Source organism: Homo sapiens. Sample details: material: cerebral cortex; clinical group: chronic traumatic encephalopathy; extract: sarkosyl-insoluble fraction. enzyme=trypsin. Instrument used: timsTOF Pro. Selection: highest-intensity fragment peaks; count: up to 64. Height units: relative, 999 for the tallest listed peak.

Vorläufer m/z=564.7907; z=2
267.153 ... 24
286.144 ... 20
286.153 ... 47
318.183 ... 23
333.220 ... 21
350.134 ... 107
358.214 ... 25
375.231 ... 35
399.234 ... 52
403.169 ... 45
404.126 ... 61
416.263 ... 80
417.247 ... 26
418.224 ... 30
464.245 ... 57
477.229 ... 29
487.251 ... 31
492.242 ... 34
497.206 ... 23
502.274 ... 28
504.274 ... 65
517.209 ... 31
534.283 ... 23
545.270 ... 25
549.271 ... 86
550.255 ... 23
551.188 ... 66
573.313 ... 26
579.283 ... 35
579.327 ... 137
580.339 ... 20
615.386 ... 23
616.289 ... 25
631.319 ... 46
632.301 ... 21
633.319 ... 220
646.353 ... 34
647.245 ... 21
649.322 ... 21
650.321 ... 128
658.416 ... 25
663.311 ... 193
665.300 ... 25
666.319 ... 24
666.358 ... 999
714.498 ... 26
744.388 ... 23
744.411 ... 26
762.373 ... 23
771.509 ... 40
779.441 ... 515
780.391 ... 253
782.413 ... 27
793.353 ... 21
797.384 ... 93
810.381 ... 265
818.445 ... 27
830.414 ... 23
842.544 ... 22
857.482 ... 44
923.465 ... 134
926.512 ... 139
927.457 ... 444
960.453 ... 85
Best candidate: SDFISYLQR (99%)
PTMs: none
Theoretical neutral mass: 1127.5611 Da
Mass error: +5.1 ppm
Matched intensity: 39%
Bonds covered: 5 of 8
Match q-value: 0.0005
Source protein: Protein disulfide-isomerase A3 (PDIA3, P30101)
Measured neutral mass: 1127.567 Da
Order not shown by the fragments: S1-D2, L7-R9
Annotation: 286.153 -> y_2-17 | 350.134 -> b_3 | 399.234 -> y_3-17 | 416.263 -> y_3 | 550.255 -> b_5 | 579.327 -> y_4 | 666.358 -> y_5 | 779.441 -> y_6 | 926.512 -> y_7